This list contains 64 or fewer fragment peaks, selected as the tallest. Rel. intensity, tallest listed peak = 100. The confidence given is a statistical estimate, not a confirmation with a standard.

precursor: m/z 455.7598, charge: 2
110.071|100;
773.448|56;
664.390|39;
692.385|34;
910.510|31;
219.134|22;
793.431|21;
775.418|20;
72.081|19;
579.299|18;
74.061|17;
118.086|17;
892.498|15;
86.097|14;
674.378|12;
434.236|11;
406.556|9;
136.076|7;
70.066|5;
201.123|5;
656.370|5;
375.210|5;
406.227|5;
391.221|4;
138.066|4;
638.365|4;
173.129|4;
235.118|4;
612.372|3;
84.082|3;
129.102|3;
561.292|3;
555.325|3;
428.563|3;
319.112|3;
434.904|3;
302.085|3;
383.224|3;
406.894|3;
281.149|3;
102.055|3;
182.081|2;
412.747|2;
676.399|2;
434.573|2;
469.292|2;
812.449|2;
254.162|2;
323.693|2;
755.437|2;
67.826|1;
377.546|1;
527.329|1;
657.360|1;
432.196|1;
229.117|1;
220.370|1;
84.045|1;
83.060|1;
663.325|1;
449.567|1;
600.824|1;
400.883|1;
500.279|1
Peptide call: HPRTSITV
Posterior probability: 0.99
Modified residues: none; Explained intensity: 79%; Cleavages seen: 6 of 7; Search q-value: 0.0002; Protein: Exosome complex component RRP46 (EXOSC5, Q9NQT4); Location: 111-118; Measured neutral mass: 909.505 Da; Stretches of unproven order: T4-S5
Fragment matches: 70.07 = immonium P | 72.08 = immonium V | 74.06 = immonium T | 86.10 = immonium L/I | 110.07 = immonium H | 118.09 = y1 | 201.12 = y2-H2O | 219.13 = y2 | 235.12 = b2 | 254.16 = int(PR) | 281.15 = b5-H2O^2 | 391.22 = b3 | 555.33 = int(PRTSI) | 561.29 = b5-H2O | 579.30 = b5 | 656.37 = int(PRTSIT) | 664.39 = a6 | 674.38 = b6-H2O | 676.40 = y6 | 692.39 = b6 | 755.44 = y7-H2O | 773.45 = y7 | 775.42 = b7-H2O | 793.43 = b7 | 910.51 = p

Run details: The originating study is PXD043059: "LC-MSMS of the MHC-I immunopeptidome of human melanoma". The sample derives from Homo sapiens. The sample: extract: MHC class I immunoprecipitated peptides. The samples were not digested with a protease. Recorded on orbitrap.